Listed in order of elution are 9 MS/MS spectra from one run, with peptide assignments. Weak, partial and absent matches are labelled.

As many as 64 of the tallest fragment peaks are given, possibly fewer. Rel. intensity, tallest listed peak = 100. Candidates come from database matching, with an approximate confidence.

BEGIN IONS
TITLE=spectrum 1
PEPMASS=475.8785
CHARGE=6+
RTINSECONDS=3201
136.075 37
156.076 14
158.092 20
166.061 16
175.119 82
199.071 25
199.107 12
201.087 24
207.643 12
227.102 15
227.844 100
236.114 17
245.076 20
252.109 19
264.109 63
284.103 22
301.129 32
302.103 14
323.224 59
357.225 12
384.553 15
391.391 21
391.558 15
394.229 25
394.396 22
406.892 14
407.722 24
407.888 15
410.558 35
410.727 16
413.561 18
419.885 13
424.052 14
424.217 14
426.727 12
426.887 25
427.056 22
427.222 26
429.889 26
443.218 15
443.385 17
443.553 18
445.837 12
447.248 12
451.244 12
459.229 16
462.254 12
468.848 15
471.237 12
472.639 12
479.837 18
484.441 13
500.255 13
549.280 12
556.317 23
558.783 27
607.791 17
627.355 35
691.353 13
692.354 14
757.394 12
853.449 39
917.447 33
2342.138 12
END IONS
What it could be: none found

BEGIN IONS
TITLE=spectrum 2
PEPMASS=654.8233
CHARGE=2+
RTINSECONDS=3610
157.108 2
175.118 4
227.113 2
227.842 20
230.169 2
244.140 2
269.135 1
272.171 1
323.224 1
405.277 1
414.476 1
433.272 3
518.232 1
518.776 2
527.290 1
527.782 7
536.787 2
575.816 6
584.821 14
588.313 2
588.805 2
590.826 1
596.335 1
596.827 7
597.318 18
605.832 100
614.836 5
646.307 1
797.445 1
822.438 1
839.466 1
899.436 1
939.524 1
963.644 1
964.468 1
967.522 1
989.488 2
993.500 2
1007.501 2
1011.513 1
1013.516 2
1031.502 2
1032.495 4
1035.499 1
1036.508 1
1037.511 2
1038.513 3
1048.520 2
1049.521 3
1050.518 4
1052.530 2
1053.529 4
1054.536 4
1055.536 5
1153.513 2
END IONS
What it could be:
1. [TMTpro]-QYSRQS[Phospho]R, 75%
Peak labels: 157.108 y1-H2O | 175.118 y1 | 244.140 y2-H3PO4 | 405.277 a1 | 433.272 b1 | 518.776 b6-H3PO4(2+) | 596.335 b2 | 605.832 parent-H3PO4(2+) | 646.307 parent-NH3(2+) | 822.438 b4-NH3 | 839.466 b4 | 939.524 a5 | 967.522 b5

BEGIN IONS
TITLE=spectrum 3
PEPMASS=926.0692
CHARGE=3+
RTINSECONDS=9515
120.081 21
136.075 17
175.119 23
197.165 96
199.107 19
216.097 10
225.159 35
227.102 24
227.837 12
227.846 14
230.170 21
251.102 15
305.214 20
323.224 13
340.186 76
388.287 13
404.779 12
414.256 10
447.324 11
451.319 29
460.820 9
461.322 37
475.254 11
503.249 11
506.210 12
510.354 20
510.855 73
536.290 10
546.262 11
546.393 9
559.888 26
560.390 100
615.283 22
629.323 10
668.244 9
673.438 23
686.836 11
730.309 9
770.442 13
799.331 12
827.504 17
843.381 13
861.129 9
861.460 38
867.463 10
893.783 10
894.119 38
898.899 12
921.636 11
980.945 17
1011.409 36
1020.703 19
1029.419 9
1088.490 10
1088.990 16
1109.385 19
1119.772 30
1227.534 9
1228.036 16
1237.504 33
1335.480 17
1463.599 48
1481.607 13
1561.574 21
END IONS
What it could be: unknown

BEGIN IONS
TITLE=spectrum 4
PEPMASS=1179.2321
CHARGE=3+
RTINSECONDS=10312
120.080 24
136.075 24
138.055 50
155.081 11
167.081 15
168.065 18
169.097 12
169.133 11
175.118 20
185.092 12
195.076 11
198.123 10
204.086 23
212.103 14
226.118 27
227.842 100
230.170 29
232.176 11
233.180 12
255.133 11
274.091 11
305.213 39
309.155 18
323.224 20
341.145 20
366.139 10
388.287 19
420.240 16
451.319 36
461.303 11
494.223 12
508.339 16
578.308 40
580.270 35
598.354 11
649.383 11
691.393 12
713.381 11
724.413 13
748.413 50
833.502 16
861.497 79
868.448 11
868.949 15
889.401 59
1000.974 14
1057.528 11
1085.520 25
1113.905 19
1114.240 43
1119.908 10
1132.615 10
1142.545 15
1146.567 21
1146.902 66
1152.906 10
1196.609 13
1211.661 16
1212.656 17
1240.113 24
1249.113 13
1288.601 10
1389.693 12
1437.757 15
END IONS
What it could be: unassigned

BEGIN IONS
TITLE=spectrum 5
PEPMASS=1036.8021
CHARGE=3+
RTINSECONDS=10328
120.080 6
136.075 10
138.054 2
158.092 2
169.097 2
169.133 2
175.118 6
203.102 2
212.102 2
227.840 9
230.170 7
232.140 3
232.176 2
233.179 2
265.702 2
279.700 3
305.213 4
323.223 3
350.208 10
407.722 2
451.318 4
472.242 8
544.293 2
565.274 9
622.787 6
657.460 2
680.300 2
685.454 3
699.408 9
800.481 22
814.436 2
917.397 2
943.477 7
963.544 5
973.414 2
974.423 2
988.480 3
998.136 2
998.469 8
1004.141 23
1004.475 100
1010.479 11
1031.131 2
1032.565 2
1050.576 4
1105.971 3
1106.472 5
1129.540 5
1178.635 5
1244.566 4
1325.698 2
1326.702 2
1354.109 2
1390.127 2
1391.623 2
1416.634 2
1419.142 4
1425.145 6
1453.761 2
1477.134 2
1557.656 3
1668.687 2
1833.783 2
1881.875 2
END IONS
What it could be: no reliable match

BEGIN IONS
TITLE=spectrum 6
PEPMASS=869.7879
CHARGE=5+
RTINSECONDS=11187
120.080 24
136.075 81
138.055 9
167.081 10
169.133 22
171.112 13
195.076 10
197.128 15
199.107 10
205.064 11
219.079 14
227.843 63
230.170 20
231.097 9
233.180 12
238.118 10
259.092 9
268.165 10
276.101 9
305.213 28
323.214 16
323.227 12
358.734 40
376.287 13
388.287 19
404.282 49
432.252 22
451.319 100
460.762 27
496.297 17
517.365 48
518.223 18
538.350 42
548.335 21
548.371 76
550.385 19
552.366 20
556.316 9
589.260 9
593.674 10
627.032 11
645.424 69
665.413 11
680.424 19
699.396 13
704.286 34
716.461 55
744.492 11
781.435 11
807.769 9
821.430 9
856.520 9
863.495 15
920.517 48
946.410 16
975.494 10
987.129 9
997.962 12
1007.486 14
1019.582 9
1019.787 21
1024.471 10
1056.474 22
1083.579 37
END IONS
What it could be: no peptide assigned

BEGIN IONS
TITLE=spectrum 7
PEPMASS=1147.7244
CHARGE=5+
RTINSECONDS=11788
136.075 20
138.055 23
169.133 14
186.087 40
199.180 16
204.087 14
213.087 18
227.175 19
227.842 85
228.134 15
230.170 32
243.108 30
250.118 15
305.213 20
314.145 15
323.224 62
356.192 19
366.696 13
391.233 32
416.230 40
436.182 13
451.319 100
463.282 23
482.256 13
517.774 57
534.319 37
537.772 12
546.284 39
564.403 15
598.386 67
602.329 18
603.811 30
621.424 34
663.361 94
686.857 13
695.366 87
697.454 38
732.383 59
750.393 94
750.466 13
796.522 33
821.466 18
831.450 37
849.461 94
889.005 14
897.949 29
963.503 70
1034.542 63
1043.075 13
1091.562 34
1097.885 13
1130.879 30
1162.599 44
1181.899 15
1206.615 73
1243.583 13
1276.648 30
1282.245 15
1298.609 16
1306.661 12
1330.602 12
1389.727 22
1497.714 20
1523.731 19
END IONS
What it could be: unidentified

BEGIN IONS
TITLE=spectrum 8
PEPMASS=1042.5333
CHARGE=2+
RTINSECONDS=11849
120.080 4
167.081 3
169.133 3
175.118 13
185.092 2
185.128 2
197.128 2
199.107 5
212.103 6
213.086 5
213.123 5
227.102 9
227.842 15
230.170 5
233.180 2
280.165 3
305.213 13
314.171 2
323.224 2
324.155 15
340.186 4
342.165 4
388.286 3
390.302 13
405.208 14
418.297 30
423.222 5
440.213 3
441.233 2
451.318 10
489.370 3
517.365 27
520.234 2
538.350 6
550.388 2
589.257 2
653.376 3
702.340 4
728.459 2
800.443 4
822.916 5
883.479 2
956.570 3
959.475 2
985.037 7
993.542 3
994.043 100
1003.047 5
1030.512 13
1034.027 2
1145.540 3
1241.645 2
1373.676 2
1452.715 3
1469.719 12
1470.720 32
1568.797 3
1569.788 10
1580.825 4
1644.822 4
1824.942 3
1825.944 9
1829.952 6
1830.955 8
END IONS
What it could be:
1. [TMTpro]-IVPNIDAGSIIS[Phospho]DTER, 95%
Mods: a TMTpro tag on the N-terminus and phosphorylation on S12
Monoisotopic mass: 2083.0523 Da
From protein: Neurobeachin (NBEA, Q8NFP9)
Protein's organism: Homo sapiens
Order taken from the database: P3-N4, I5-D6, A7-S12, T14-E15
Peak labels: 175.118 y1 | 305.213 tag ion | 390.302 a1 | 405.208 y3 | 418.297 b1 | 440.213 internal PNID | 489.370 a2 | 517.365 b2 | 520.234 y4 | 589.257 y5-H3PO4 | 702.340 y6-H3PO4 | 728.459 b4 | 956.570 b6 | 959.475 y9-H3PO4 | 993.542 parent-H3PO4(2+) | 1030.512 y10-H3PO4 | 1145.540 y11-H3PO4 | 1469.719 y14-H3PO4 | 1568.797 y15-H3PO4

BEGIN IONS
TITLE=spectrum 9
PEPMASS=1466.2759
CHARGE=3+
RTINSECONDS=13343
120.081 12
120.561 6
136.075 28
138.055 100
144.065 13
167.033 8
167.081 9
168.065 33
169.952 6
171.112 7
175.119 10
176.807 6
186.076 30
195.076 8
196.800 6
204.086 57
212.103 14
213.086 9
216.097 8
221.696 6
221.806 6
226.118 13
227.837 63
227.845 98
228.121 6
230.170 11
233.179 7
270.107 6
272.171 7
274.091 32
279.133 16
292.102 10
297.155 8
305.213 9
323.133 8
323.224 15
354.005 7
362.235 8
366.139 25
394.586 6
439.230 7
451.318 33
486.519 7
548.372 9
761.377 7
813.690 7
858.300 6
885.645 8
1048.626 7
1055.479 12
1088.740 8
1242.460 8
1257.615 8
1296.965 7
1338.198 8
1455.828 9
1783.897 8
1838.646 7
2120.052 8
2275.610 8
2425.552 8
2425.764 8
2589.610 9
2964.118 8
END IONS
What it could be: no reliable match

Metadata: The sample was obtained from Homo sapiens. Sample conditions: method: TMTpro 18-plex, Orbitrap HCD MS2. For digestion, trypsin was used. Fragmentation | HCD.